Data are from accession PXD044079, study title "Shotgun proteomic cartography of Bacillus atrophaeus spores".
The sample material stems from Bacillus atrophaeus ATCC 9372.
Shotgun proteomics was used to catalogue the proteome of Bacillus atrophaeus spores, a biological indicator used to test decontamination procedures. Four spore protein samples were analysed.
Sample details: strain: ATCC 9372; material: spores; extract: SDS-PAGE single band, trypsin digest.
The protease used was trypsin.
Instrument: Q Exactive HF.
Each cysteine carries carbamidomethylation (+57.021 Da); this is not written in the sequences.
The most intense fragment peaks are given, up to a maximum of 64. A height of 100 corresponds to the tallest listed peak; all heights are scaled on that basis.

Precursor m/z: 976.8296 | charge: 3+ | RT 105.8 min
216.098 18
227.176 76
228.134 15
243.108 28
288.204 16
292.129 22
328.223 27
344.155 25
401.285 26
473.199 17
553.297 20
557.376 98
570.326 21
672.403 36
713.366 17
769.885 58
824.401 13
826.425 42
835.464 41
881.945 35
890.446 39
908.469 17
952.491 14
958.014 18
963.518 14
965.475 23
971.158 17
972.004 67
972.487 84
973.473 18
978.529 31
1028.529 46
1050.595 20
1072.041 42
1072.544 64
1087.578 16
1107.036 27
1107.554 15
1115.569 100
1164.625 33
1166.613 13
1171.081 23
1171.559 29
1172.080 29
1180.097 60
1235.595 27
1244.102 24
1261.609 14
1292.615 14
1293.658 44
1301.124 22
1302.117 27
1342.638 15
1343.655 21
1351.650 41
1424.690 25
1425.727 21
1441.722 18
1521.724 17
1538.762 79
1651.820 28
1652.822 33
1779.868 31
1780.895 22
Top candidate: LLTNQESSLYQINMENSKYDGVILR
Confidence in the match: 0.99
Matched intensity: 75%; Backbone bonds with an ion: 19 of 24; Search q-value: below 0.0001; Protein: Na+/H+ antiporter (BATR1942_03465, A0ABN3ZA87); Species: Bacillus atrophaeus; Neutral mass: 2927.467 Da
Fragment matches:
216.098 18 int TN
227.176 76 b2
228.134 15 int IN
243.108 28 int NQ
288.204 16 y2
292.129 22 int YQ
328.223 27 b3
344.155 25 int TNQ
401.285 26 y3
473.199 17 int TNQE
553.297 20 b5-NH3
557.376 98 y5
570.326 21 b5
672.403 36 y6
713.366 17 none
769.885 58 y13^2+
824.401 13 none
826.425 42 y14^2+
835.464 41 y7
881.945 35 y15-NH3^2+
890.446 39 y15^2+
908.469 17 none
952.491 14 none
958.014 18 none
963.518 14 none
965.475 23 none
971.158 17 p-NH3^3+
972.004 67 y16^2+
972.487 84 none
973.473 18 none
978.529 31 none
1028.529 46 y17^2+
1050.595 20 y9
1072.041 42 y18^2+
1072.544 64 y18^2+ 13C
1087.578 16 none
1107.036 27 y19-NH3^2+
1107.554 15 none
1115.569 100 y19^2+
1164.625 33 y10
1166.613 13 none
1171.081 23 y20-H2O^2+
1171.559 29 y20-NH3^2+
1172.080 29 none
1180.097 60 y20^2+
1235.595 27 y21-NH3^2+
1244.102 24 y21^2+
1261.609 14 none
1292.615 14 y22-NH3^2+
1293.658 44 y11
1301.124 22 y22^2+
1302.117 27 none
1342.638 15 y23-H2O^2+
1343.655 21 none
1351.650 41 y23^2+
1424.690 25 none
1425.727 21 none
1441.722 18 none
1521.724 17 y13-NH3
1538.762 79 y13
1651.820 28 y14
1652.822 33 y14 13C
1779.868 31 none
1780.895 22 none